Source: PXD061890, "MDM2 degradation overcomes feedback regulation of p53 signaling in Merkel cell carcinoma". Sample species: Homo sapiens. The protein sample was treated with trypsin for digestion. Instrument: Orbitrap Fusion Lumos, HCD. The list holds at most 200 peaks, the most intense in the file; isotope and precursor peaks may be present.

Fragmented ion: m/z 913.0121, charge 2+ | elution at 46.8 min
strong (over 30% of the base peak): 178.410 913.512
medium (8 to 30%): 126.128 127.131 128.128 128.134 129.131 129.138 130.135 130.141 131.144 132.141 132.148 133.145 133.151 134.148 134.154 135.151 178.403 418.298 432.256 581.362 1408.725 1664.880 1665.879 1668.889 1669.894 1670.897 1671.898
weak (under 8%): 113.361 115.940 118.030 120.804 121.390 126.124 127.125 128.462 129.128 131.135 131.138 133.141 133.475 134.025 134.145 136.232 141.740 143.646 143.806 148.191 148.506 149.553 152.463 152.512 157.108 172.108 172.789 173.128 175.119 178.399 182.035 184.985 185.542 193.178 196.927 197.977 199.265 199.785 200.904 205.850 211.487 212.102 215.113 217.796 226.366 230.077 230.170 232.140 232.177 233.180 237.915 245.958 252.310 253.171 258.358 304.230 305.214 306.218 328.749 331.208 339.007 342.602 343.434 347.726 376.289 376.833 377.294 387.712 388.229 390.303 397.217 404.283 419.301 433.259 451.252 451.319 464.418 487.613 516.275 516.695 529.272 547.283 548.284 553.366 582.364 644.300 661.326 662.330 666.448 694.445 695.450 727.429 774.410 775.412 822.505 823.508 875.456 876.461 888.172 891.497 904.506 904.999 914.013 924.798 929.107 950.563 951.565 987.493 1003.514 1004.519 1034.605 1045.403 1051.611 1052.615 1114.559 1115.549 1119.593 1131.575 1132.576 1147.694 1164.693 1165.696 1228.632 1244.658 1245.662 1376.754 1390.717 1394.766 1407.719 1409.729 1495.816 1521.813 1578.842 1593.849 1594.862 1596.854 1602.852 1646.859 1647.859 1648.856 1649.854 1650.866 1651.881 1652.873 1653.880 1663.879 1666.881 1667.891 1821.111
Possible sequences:
* (tmtpro)-LYLQQTLNDTVGR - 0.99
Modifications: a TMTpro tag on the N-terminus | Elemental formula: C74[13C]7H134N20[15N]2O25 | Cleavages seen: 12 of 12 | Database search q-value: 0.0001 | Protein: Hypoxia-inducible factor 1-alpha inhibitor (HIF1AN, Q9NWT6) | Precursor neutral mass: 1824.010 Da | Stretches of unproven order: none
Fragment assignments: 126.12 is tag reporter | 126.13 is tag reporter | 127.13 is tag reporter | 127.13 is tag reporter | 128.13 is tag reporter | 128.13 is tag reporter | 129.13 is tag reporter | 129.13 is tag reporter | 129.14 is tag reporter | 130.14 is tag reporter | 130.14 is tag reporter | 131.14 is tag reporter | 131.14 is tag reporter | 131.14 is tag reporter | 132.14 is tag reporter | 132.15 is tag reporter | 133.14 is tag reporter | 133.15 is tag reporter | 133.15 is tag reporter | 134.15 is tag reporter | 134.15 is tag reporter | 134.15 is tag reporter | 135.15 is tag reporter | 157.11 is y1-H2O | 175.12 is y1 | 215.11 is y2-NH3 | 232.14 is y2 | 305.21 is cleaved tag | 306.22 is cleaved tag+i | 331.21 is y3 | 387.71 is y7(2+) | 390.30 is a1 | 418.30 is b1 | 419.30 is b1+i | 432.26 is y4 | 433.26 is y4+i | 529.27 is y5-H2O | 547.28 is y5 | 548.28 is y5+i | 553.37 is a2 | 581.36 is b2 | 582.36 is b2+i | 644.30 is y6-NH3 | 661.33 is y6 | 662.33 is y6+i | 666.45 is a3 | 694.45 is b3 | 695.45 is b3+i | 774.41 is y7 | 822.51 is b4 | 823.51 is b4+i | 875.46 is y8 | 876.46 is y8+i | 950.56 is b5 | 951.57 is b5+i | 1003.51 is y9 | 1051.61 is b6 | 1131.58 is y10 | 1164.69 is b7 | 1165.70 is b7+i | 1244.66 is y11 | 1407.72 is y12